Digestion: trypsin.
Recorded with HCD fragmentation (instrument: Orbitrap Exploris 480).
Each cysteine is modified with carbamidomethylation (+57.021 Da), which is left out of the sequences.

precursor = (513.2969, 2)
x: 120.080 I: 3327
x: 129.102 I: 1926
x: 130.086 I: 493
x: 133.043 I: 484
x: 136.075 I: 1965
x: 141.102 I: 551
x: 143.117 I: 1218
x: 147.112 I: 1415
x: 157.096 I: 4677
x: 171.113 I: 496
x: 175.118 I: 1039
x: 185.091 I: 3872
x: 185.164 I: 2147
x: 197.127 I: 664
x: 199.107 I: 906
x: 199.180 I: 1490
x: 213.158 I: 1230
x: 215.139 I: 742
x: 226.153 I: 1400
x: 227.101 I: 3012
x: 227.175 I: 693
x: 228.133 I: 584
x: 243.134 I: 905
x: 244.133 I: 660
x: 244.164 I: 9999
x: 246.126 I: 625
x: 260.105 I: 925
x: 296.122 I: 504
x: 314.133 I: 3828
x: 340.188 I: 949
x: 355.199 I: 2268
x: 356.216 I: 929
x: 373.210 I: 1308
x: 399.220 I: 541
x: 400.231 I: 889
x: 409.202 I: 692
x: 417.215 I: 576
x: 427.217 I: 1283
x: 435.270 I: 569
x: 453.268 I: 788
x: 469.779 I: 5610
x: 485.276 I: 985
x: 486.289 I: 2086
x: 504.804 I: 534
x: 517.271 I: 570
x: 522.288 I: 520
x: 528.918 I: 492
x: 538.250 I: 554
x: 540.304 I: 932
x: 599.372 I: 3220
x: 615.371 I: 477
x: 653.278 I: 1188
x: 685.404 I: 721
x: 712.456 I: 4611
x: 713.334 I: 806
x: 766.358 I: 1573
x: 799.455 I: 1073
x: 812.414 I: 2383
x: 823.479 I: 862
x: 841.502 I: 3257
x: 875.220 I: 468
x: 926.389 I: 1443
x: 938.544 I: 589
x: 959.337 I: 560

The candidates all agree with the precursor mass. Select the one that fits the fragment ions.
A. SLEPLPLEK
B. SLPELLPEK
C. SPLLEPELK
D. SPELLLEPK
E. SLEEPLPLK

SPELLLEPK, option D. Matched b and y ions stand at 7 for A, 8 for B, 7 for C, 13 for D and 3 for E.

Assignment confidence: confident, 99%
What each peak is: y1 147.112 | y2 244.164 | y3 373.210 | y4 486.289 | y5 599.372 | y6 712.456 | y7 841.502 | y8 938.544 | y8^2 469.779 | b2 185.091 | b3 314.133 | b4 427.217 | b5 540.304 | y1-18 129.102 | y1-17 130.086 | y2-18 226.153 | y3-18 355.199 | y7-18 823.479 | b3-18 296.122 | b4-18 409.202 | b5-18 522.288 | a2 157.096 | a4 399.220 | PE-28 internal 199.107 | LL-28 internal 199.180 | EL-28 internal 215.139 | PE internal 227.101 | LL internal 227.175 | EL internal 243.134 | PEL internal 340.188 | ELL internal 356.216 | PELL internal 453.268